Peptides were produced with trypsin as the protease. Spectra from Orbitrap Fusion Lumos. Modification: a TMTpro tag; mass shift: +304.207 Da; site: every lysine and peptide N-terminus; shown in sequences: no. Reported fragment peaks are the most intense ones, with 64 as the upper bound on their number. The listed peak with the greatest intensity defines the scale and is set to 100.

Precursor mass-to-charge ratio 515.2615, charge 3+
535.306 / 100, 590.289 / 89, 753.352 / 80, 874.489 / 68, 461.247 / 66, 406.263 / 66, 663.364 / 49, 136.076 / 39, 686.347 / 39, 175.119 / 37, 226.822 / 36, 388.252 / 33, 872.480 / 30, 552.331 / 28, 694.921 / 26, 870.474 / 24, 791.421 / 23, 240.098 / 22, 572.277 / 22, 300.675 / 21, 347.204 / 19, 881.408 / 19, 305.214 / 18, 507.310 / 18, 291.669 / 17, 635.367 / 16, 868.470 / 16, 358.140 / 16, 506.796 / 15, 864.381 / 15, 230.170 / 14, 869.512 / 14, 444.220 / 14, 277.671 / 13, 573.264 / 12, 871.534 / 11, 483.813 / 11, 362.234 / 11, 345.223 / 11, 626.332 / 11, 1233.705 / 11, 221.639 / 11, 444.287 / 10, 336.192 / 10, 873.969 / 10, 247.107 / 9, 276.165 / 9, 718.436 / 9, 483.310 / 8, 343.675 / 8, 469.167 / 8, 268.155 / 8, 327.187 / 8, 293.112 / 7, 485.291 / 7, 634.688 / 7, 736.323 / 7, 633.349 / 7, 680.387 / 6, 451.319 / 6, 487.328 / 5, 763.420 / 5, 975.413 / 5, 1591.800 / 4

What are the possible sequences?
TEQQYENATR
How sure: 99%

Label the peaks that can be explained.
535.306 is b2 | 590.289 is y5 | 753.352 is y6 | 461.247 is y4 | 406.263 is b1 | 663.364 is b3 | 136.076 is Imm-Y | 175.119 is y1 | 791.421 is b4 | 572.277 is y5-H2O | 347.204 is y3 | 881.408 is y7 | 305.214 is cleaved tag | 507.310 is a2 | 635.367 is a3 | 864.381 is y7-NH3 | 444.220 is y4-NH3 | 573.264 is y5-NH3 | 276.165 is y2 | 293.112 is int(YE) | 736.323 is y6-NH3

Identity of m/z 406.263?
The ion observed at m/z 406.263 is b1. It represents the first residue (T), charge 1+.

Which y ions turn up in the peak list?
y1, y2, y3, y4, y5, y6 and y7.

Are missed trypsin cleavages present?
No missed cleavages.